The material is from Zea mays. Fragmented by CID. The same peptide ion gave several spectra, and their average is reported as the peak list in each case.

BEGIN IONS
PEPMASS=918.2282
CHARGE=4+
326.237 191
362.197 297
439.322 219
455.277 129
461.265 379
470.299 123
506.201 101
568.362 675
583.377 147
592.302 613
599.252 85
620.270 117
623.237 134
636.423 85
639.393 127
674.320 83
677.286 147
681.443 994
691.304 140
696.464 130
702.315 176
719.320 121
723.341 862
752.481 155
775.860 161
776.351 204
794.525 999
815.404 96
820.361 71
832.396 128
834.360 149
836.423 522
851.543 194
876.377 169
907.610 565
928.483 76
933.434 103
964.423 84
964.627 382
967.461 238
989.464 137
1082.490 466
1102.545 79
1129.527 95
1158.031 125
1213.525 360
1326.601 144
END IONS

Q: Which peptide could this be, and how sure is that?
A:
- VIIIEILLGPYMGPVMYEAQLLMDMLMMVNTK	almost certain

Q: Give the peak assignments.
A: 362.197 (y3) | 461.265 (y4) | 592.302 (y5) | 723.341 (y6) | 836.423 (y7) | 967.461 (y8) | 1082.490 (y9) | 1213.525 (y10) | 1326.601 (y11) | 1129.527 (y19 2+) | 1158.031 (y20 2+) | 326.237 (b3) | 439.322 (b4) | 568.362 (b5) | 681.443 (b6) | 794.525 (b7) | 907.610 (b8) | 964.627 (b9) | 775.860 (y13-NH3 2+) | 620.270 (internal PVMYE) | 691.304 (internal PVMYEA) | 776.351 (y13-NH3 2+ 13C)

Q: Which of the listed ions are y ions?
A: y3, y4, y5, y6, y7, y8, y9, y10, y11, y19 and y20.

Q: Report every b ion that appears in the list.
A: b3, b4, b5, b6, b7, b8 and b9.